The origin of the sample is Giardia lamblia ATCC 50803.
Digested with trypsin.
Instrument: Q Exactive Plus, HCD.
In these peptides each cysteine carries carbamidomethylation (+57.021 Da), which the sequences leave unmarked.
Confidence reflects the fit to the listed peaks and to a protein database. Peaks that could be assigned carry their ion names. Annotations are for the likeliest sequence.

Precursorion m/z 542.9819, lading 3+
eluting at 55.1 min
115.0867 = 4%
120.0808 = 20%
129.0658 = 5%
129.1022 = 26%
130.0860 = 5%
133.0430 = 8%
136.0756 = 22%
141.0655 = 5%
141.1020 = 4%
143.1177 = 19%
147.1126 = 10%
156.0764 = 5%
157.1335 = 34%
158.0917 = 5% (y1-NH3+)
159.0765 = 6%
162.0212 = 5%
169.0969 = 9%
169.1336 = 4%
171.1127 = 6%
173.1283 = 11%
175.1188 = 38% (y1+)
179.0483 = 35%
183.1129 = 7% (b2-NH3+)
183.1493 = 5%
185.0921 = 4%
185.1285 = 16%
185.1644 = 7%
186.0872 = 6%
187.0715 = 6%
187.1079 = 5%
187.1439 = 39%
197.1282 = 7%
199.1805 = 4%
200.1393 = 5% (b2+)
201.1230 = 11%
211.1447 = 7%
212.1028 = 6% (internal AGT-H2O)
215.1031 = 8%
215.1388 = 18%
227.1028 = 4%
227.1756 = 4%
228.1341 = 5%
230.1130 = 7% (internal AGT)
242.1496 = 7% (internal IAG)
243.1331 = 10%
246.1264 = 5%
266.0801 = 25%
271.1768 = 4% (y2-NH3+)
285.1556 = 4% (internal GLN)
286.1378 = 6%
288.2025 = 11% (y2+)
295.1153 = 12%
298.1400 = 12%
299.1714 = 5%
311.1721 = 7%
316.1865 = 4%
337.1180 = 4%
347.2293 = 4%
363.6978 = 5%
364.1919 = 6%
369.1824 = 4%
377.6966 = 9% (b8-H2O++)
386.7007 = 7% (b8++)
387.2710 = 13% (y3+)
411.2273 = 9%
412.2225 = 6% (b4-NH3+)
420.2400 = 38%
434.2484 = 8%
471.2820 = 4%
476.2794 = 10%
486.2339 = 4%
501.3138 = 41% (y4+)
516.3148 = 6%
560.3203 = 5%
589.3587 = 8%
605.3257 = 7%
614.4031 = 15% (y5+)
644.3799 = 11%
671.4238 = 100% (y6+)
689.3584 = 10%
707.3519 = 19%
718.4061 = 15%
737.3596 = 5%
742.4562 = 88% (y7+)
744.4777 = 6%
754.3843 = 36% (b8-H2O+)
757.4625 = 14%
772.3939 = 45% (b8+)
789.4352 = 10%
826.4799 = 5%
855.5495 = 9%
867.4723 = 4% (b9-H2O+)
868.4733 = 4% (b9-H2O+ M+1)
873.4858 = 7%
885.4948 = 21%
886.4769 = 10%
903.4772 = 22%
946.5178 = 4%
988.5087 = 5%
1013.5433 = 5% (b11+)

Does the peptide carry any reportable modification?
Negative.

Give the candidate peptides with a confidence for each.
KATQNAGTIAGLNVLR - 99%

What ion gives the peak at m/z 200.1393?
The peak at m/z 200.1393 comes from b2+, that is, the first 2 residues (KA), charge 1+.

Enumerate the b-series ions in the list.
b2, b8 and b11.